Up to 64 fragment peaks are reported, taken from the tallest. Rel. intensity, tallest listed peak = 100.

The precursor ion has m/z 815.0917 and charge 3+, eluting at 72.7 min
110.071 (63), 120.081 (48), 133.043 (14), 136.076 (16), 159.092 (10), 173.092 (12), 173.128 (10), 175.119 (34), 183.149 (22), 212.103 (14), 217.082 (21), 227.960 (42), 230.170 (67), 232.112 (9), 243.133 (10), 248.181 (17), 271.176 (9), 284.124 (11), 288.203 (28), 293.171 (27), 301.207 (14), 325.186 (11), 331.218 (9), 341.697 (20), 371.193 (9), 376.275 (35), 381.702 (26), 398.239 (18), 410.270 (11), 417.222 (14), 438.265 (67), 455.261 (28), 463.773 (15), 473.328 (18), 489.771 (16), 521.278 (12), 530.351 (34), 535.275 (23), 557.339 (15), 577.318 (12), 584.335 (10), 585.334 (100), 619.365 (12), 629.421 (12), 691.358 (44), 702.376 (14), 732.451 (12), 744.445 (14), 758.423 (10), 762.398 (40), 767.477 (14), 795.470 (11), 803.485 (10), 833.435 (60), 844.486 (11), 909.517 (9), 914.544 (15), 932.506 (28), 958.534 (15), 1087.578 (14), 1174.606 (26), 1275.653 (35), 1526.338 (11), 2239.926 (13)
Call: (tmt)-AHFPINC(cam)VTSENNTVIEIR, 0.99
Precursor mass error: +0.2 ppm
Cleavages seen: 14 of 18
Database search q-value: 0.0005
Peptide ends: one end was not made by the enzyme
Order not fixed by the main ion series: N13-E17
Peak identities: [(110.071, "imm(H)"), (120.081, "imm(F)"), (133.043, "imm(C(cam))"), (175.119, "y_1"), (217.082, "int(SE)"), (230.170, "tag ion"), (243.133, "int(IE)"), (271.176, "y_2-NH3"), (288.203, "y_2"), (293.171, "b_3²⁺"), (301.207, "b_1"), (325.186, "int(PIN)"), (341.697, "b_4²⁺"), (398.239, "b_5²⁺"), (410.270, "a_2"), (438.265, "b_2"), (455.261, "b_6²⁺"), (535.275, "b_7²⁺"), (557.339, "a_3"), (585.334, "b_3"), (767.477, "a_5"), (795.470, "b_5"), (844.486, "y_7"), (909.517, "b_6"), (958.534, "y_8"), (1087.578, "y_9"), (1174.606, "y_10"), (1275.653, "y_11")]

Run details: Sample organism: Drosophila melanogaster. The peptides result from digestion with trypsin. Note that the data were acquired on Orbitrap Fusion with HCD fragmentation.